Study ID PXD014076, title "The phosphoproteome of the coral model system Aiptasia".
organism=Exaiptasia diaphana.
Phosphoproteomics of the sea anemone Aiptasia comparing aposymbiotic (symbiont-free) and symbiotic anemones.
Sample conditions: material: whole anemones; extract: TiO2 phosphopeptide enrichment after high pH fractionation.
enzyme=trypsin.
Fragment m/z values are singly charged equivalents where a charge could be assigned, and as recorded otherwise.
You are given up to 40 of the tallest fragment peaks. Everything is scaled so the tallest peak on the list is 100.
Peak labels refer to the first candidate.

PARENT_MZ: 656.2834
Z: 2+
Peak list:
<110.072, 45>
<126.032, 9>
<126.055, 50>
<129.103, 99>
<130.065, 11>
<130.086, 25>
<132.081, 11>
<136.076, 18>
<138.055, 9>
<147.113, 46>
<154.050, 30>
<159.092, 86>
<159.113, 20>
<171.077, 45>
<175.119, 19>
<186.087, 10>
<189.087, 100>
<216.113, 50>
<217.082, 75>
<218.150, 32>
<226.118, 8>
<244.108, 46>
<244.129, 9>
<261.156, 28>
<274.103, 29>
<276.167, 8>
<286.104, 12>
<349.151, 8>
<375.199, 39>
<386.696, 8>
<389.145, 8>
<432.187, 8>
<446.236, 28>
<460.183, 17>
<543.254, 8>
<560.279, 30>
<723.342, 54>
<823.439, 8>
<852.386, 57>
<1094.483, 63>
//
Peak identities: 129.10 y1-H2O; 130.09 y1-NH3; 136.08 imm. Y; 147.11 y1; 159.09 imm. W; 186.09 internal NA; 189.09 a2; 216.11 internal GW-CO; 217.08 b2; 244.11 internal GW; 244.13 y2-NH3; 261.16 y2; 274.10 b3; 349.15 internal YNA; 375.20 y3; 432.19 a4; 446.24 y4; 460.18 b4; 543.25 y5-NH3; 560.28 y5; 723.34 y6; 852.39 y7
Best candidate: SEGWEYNANNK
Estimated probability: 99%
PTMs: none
Formula: C56H78N16O21
Calculated monoisotopic mass: 1310.5527 Da
Error: -0.4 ppm
Share of listed intensity explained: 69%
Observed mass: 1310.552 Da